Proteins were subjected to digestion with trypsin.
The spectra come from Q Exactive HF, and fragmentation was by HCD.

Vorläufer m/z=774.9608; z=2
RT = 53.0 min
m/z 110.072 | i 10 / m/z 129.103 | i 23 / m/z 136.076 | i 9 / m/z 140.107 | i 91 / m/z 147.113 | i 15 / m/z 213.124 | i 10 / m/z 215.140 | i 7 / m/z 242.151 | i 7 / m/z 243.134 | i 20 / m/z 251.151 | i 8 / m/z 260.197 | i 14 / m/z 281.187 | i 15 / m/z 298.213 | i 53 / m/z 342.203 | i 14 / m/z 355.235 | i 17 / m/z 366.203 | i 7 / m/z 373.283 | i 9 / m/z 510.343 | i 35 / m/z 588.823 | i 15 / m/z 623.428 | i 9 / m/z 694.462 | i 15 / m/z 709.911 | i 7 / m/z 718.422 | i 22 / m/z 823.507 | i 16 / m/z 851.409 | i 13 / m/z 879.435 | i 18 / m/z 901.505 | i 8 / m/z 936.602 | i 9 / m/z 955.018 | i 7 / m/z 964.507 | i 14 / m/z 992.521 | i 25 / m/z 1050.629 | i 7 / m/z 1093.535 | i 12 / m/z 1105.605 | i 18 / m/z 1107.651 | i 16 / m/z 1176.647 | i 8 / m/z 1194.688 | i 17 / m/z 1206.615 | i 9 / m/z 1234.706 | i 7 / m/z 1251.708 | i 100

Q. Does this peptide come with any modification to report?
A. Yes. On the peptide: propionylation on K2.

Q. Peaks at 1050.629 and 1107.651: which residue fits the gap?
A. Delta = 57.022; match: glycine (G) (residue mass 57.021).

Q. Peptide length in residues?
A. It contains 14 residues.

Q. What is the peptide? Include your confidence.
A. LK(prop)GSGNLEAIHIIK
Estimated confidence: probable

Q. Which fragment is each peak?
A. 147.11 [y1] | 260.20 [y2] | 373.28 [y3] | 510.34 [y4] | 623.43 [y5] | 694.46 [y6] | 823.51 [y7] | 936.60 [y8] | 1050.63 [y9] | 1107.65 [y10] | 1194.69 [y11] | 1251.71 [y12] | 718.42 [y13++] | 298.21 [b2] | 355.24 [b3] | 1176.65 [b11] | 588.82 [b11++] | 129.10 [y1-H2O] | 709.91 [y13-NH3++] | 281.19 [b2-NH3] | 215.14 [int LE-CO] | 242.15 [int K(prop)G] | 243.13 [int LE] | 251.15 [int IH] | 110.07 [immonium H]

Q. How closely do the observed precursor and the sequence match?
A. We calculate m/z 774.9590, so the error is +2.3 ppm.

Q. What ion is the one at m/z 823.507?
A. m/z 823.507 represents y7, namely the last 7 residues (EAIHIIK), charge 1+.

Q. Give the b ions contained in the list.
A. b2, b3 and b11.

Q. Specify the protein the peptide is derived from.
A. T-complex protein 1 subunit beta (CCT2, P78371), residues 190 to 203.